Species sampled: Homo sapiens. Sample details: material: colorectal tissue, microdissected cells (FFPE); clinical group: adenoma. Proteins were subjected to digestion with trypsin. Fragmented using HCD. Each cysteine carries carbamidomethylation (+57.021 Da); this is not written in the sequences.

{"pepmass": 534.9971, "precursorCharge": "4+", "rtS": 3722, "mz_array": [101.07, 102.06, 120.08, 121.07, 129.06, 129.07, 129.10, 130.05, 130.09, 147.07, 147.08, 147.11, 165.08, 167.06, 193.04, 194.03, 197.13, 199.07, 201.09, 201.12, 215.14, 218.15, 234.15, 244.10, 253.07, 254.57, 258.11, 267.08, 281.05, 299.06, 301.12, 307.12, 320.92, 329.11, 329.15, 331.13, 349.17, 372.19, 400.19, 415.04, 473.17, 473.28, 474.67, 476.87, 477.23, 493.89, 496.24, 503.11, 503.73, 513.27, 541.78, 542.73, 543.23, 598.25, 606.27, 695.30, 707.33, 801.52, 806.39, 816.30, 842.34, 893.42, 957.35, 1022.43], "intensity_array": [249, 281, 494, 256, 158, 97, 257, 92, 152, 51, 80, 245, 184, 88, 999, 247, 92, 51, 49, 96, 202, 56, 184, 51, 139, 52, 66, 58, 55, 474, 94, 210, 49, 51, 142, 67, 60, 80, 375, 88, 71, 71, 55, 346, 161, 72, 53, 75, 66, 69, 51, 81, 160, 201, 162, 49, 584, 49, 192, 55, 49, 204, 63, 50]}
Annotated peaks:
- 147.11: y1 +K
- 234.15: y2 +S
- 349.17: y3 +D
- 477.23: y4 +Q
- 606.27: y5 +E
- 707.33: y6 +T
- 806.39: y7 +V
- 893.42: y8 +S
- 329.15: b3 +VDN
- 400.19: b4 +A
- 513.27: b5 +L
- 129.10: y1-H2O
- 130.09: y1-NH3
- 496.24: b5-NH3
- 372.19: a4
- 301.12: int DNA
- 331.13: int N(+0.98)SQ
- 101.07: imm(Q)
- 102.06: imm(E)
Candidates:
* VDNALQSGN(+0.98)SQESVTEQDSK: 50%
* VDNALQSGNSQ(+0.98)ESVTEQDSK: 30%
* VDNALQ(+0.98)SGNSQESVTEQDSK: 20%
The doubt is over which residue is modified.